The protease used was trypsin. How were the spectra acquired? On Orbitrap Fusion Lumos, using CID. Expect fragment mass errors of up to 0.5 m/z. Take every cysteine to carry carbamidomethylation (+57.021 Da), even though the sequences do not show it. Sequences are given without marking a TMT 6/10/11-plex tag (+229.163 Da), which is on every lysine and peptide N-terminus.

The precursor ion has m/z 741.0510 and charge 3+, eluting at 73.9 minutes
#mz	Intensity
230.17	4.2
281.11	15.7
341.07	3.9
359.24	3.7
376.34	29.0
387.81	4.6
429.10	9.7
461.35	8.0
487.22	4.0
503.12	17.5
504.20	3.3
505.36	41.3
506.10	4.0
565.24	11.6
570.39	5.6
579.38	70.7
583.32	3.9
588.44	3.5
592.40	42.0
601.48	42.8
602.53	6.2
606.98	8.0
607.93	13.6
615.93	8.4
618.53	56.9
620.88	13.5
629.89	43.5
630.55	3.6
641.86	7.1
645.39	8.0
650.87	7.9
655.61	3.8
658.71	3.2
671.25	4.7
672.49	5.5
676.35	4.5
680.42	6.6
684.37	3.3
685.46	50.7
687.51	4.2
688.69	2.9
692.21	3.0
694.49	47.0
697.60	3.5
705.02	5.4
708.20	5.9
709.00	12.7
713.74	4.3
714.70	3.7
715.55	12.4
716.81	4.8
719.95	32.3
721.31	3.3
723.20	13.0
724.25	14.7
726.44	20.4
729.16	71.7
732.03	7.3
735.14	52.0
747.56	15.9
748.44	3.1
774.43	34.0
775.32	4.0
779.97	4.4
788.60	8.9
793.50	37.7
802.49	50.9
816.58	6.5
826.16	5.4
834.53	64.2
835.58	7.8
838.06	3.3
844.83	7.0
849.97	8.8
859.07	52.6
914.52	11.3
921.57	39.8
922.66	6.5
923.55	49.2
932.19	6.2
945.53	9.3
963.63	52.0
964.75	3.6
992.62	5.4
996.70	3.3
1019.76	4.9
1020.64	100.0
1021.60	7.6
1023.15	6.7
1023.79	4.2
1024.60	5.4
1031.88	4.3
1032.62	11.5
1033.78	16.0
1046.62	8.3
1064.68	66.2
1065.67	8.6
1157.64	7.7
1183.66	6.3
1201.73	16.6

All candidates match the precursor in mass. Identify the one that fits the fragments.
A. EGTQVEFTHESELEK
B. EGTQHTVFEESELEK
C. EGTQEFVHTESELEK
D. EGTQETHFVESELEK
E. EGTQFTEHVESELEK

Answer: C

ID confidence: 0.99
Peak identities:
376.34 y_1
505.36 y_2
618.53 y_3
747.56 y_4
834.53 y_5
963.63 y_6
1064.68 y_7
1201.73 y_8
601.48 y_8++
932.19 y_14++
359.24 b_1
645.39 b_4
774.43 b_5
921.57 b_6
461.35 b_6++
1020.64 b_7
1157.64 b_8
579.38 b_8++
629.89 b_9++
694.49 b_10++
802.49 b_12++
859.07 b_13++
923.55 b_14++
816.58 y_5-H2O
945.53 y_6-H2O
1046.62 y_7-H2O
715.55 y_10-H2O++
620.88 b_9-H2O++
685.46 b_10-H2O++
729.16 b_11-H2O++
793.50 b_12-H2O++
849.97 b_13-H2O++
914.52 b_14-H2O++
735.14 prec-H2O+++
748.44 y_4 M+1
775.32 b_5 M+1
835.58 y_5 M+1
922.66 b_6 M+1
964.75 y_6 M+1
1021.60 b_7 M+1
1065.67 y_7 M+1